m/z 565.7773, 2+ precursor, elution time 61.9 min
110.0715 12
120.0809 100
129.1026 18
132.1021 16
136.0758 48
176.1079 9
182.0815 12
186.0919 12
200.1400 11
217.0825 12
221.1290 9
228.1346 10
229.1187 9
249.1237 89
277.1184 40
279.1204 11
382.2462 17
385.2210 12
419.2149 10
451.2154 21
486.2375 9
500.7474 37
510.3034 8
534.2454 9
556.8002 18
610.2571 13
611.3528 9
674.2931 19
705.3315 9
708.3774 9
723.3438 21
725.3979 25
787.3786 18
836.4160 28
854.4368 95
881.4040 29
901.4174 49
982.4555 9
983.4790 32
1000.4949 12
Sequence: FEENTQHLL
How sure: confident, 99%
Chemical formula: C50H75N13O17; Calculated monoisotopic mass: 1129.5404 Da; Share of listed intensity explained: 47%; Bond coverage: 7 of 8; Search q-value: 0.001
Annotated peaks: y1 +L 132.1021, y3 +HL 382.2462, y4 +Q 510.3034, y5 +T 611.3528, y6 +N 725.3979, y7 +E 854.4368, y8 +E 983.4790, b2 +FE 277.1184, a2 249.1237, imm H 110.0715, imm F 120.0809

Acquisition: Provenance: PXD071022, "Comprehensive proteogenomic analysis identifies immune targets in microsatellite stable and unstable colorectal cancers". Sample source (organism): Homo sapiens. Sample conditions: material: primary tumor tissue (colon); clinical group: colorectal adenocarcinoma; extract: HLA class I peptides (W6/32 immunoprecipitation). Which protease was used? None; the peptides were measured undigested. Instrument for these spectra: Orbitrap Ascend.